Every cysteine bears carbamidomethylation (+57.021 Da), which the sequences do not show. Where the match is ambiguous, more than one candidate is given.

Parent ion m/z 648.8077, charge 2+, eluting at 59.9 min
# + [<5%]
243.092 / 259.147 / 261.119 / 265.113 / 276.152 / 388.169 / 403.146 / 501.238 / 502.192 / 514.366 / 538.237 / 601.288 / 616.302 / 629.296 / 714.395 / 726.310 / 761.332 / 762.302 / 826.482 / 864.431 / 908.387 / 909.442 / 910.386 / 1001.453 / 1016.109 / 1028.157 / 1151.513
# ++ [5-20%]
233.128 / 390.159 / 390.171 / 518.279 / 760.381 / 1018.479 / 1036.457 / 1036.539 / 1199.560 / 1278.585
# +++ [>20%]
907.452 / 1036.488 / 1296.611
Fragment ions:
  233.13 a2
  261.12 b2
  276.15 y2
  390.17 b3
  518.28 y4
  760.38 y6
  761.33 b6-H2O
  762.30 b6-NH3
  907.45 y7
  908.39 b7
  1018.48 y8-H2O
  1036.49 y8
  1199.56 y9
  1296.61 precursor
Sequence: PYEFNQELEK, 99%
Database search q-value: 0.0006 | From protein: succinate dehydrogenase (SAMN05444388_109143, A0A1M5S6G5) | Location: 575-584 | Precursor neutral mass: 1295.601 Da

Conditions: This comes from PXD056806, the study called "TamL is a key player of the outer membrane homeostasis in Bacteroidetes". Species: Flavobacterium johnsoniae. Sample details: medium: CYE medium. Enzyme used for proteolysis: trypsin. The measurements were made on timsTOF Pro.